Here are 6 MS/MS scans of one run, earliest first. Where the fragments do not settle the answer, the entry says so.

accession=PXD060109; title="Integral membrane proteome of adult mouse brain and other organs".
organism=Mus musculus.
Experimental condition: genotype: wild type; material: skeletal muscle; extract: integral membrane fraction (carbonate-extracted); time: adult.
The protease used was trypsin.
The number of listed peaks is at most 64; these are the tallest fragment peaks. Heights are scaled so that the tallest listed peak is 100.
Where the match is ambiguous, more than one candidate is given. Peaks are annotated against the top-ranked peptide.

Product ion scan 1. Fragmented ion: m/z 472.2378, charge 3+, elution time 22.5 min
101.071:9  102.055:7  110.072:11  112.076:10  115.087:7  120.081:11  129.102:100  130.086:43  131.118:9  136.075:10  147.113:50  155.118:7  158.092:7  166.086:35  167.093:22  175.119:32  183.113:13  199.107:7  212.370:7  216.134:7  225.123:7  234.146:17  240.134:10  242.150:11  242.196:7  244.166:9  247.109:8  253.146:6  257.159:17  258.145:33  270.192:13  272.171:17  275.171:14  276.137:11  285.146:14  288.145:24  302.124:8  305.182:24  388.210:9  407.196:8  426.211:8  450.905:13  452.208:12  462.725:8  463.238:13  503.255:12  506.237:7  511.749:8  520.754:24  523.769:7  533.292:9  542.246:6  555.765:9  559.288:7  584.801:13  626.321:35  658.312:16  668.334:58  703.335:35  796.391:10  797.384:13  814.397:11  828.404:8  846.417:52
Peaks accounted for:
* 147.113 = y(1)
* 234.146 = y(2)
* 305.182 = y(3)
* 533.292 = y(5)
* 846.417 = y(8)
* 520.754 = y(9)²⁺
* 584.801 = y(10)²⁺
* 658.312 = y(11)²⁺
* 247.109 = b(2)
* 285.146 = b(4)²⁺
* 555.765 = b(9)²⁺
* 129.102 = y(1)-H2O
* 130.086 = y(1)-NH3
* 216.134 = y(2)-H2O
* 258.145 = y(5)-H2O²⁺
* 828.404 = y(8)-H2O
* 511.749 = y(9)-H2O²⁺
* 626.321 = y(11)-CH4SO²⁺
* 183.113 = b(2)-CH4SO
* 450.905 = prec-CH4SO³⁺
* 542.246 = internal-PTDLD
* 110.072 = H immonium
Matches:
1) VM(ox)KH(cam)PTDLDASK: fair
2) VM(ox)K(cam)HPTDLDASK: speculative

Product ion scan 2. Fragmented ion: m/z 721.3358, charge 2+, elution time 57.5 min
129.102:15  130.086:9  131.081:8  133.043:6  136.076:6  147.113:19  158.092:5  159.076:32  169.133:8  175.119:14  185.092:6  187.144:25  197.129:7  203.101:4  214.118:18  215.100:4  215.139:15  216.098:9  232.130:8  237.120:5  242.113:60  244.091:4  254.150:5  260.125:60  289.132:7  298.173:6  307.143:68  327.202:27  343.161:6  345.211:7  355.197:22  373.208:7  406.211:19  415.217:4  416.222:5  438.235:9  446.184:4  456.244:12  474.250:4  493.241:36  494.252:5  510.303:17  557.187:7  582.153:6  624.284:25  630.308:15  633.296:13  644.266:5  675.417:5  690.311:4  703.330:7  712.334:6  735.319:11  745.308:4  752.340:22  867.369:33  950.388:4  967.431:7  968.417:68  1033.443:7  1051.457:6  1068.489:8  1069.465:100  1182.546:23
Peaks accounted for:
* 147.113 = y(1)
* 307.143 = y(2)
* 406.211 = y(3)
* 493.241 = y(4)
* 624.284 = y(5)
* 752.340 = y(6)
* 867.369 = y(7)
* 968.417 = y(8)
* 1069.465 = y(9)
* 1182.546 = y(10)
* 159.076 = b(2)
* 260.125 = b(3)
* 373.208 = b(4)
* 129.102 = y(1)-H2O
* 130.086 = y(1)-NH3
* 289.132 = y(2)-H2O
* 735.319 = y(6)-NH3
* 1051.457 = y(9)-H2O
* 633.296 = y(11)-H2O²⁺
* 242.113 = b(3)-H2O
* 355.197 = b(4)-H2O
* 456.244 = b(5)-H2O
* 131.081 = a(2)
* 232.130 = a(3)
* 345.211 = a(4)
* 712.334 = prec-H2O²⁺
* 185.092 = internal-TT-H2O
* 187.144 = internal-TL-CO
* 197.129 = internal-TL-H2O
* 203.101 = internal-TT
* 215.139 = internal-TL
* 216.098 = internal-N(deam)Q-CO
* 244.091 = internal-N(deam)Q
* 133.043 = C(cam) immonium
Matches:
1) TGTLTTN(deam)QMSVC(cam)K: firm

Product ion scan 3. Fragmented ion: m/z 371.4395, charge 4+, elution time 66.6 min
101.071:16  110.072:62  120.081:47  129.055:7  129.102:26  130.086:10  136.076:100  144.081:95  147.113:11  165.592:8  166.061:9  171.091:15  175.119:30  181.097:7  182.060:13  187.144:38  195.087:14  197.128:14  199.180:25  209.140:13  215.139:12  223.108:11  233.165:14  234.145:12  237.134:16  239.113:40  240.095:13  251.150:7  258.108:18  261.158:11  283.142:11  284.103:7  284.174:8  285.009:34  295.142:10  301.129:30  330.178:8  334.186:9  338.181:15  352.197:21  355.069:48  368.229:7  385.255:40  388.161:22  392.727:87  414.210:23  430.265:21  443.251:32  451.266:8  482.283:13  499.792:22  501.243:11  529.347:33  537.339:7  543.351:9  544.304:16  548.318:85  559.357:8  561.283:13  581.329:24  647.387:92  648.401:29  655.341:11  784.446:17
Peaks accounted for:
* 147.113 = y(1)
* 261.158 = y(2)
* 330.178 = y(3)
* 165.592 = y(3)²⁺
* 544.304 = y(5)
* 388.161 = b(3)
* 501.243 = b(4)
* 129.102 = y(1)-H2O
* 130.086 = y(1)-NH3
* 655.341 = y(6)-NH3
* 223.108 = a(2)
* 414.210 = internal-YHI
* 561.283 = internal-YHIF
* 101.071 = Q immonium
* 110.072 = H immonium
* 120.081 = F immonium
* 136.076 = Y immonium
Matches:
1) SYHIFYQITS(-h2o)NK: tentative
2) SYHIFYQIT(-h2o)SNK: speculative

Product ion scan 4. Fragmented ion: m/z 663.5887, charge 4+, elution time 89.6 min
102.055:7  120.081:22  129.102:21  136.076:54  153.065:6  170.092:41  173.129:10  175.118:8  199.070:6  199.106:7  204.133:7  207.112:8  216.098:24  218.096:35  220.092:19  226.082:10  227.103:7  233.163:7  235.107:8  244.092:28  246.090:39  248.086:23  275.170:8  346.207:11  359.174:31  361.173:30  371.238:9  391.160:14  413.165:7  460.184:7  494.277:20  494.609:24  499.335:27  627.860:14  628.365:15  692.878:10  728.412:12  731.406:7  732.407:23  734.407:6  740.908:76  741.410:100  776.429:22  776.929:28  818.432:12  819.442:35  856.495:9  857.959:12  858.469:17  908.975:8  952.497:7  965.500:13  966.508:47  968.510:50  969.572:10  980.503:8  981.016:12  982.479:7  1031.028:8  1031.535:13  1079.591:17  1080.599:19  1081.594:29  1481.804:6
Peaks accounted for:
* 175.118 = y(1)
* 371.238 = y(3)
* 499.335 = y(4)
* 728.412 = y(6)
* 856.495 = y(7)
* 969.572 = y(8)
* 627.860 = y(11)²⁺
* 740.908 = y(13)²⁺
* 494.277 = y(13)³⁺
* 776.429 = y(14)²⁺
* 857.959 = y(15)²⁺
* 980.503 = y(18)²⁺
* 1031.028 = y(19)²⁺
* 244.092 = b(2)
* 391.160 = b(3)
* 732.407 = y(13)-NH3²⁺
* 226.082 = b(2)-H2O
* 460.184 = b(4)-H2O
* 216.098 = a(2)
* 413.165 = internal-PEGE
* 102.055 = E immonium
* 120.081 = F immonium
* 136.076 = Y immonium
* 494.609 = y(13)³⁺ M+1
* 628.365 = y(11)²⁺ M+1
* 741.410 = y(13)²⁺ M+1
* 776.929 = y(14)²⁺ M+1
* 1031.535 = y(19)²⁺ M+1
Matches:
1) NEFSITGSTYAPEGEVLKNDKPVR: firm

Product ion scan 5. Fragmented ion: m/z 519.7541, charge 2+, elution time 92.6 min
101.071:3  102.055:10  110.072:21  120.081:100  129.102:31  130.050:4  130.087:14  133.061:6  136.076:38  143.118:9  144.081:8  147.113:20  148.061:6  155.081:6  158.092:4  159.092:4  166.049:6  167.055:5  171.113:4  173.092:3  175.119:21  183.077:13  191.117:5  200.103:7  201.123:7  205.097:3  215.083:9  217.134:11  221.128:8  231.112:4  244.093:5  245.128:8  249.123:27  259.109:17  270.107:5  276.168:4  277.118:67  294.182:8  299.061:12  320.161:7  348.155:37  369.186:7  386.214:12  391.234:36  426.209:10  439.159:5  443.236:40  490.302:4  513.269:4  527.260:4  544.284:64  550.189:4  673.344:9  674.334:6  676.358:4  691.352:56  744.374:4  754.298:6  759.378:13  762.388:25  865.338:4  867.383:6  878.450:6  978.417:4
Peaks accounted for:
* 175.119 = y(1)
* 386.214 = y(3)
* 443.236 = y(4)
* 544.284 = y(5)
* 691.352 = y(6)
* 762.388 = y(7)
* 130.050 = b(1)
* 277.118 = b(2)
* 348.155 = b(3)
* 158.092 = y(1)-NH3
* 369.186 = y(3)-NH3
* 426.209 = y(4)-NH3
* 527.260 = y(5)-NH3
* 673.344 = y(6)-H2O
* 744.374 = y(7)-H2O
* 259.109 = b(2)-H2O
* 102.055 = a(1)
* 249.123 = a(2)
* 320.161 = a(3)
* 155.081 = internal-GP
* 120.081 = F immonium
Matches:
1) (fo)-TFAFTGPNR: good

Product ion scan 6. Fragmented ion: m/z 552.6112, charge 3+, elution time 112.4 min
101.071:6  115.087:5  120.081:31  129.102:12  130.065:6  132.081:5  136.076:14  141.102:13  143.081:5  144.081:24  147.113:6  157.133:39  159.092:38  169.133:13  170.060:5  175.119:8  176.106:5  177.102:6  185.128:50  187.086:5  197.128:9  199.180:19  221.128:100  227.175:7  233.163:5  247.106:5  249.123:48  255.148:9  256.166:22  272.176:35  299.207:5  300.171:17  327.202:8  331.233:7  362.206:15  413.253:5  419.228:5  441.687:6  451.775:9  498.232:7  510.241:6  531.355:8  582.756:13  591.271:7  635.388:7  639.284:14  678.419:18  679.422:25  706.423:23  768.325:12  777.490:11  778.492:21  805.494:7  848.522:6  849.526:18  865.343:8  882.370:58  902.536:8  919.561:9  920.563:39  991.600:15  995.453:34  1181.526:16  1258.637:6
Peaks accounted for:
* 175.119 = y(1)
* 510.241 = y(4)
* 639.284 = y(5)
* 768.325 = y(6)
* 882.370 = y(7)
* 441.687 = y(7)²⁺
* 995.453 = y(8)
* 498.232 = y(8)²⁺
* 1181.526 = y(9)
* 591.271 = y(9)²⁺
* 249.123 = b(2)
* 362.206 = b(3)
* 865.343 = y(7)-NH3
* 582.756 = y(9)-NH3²⁺
* 221.128 = a(2)
* 199.180 = internal-LI-CO
* 227.175 = internal-LI
* 272.176 = internal-IW-CO
* 300.171 = internal-IW
* 413.253 = internal-LIW
* 120.081 = F immonium
* 159.092 = W immonium
Matches:
1) TFLIWINEED(-h2o)HTR: tentative
2) TFLIWINEEDHT(-h2o)R: speculative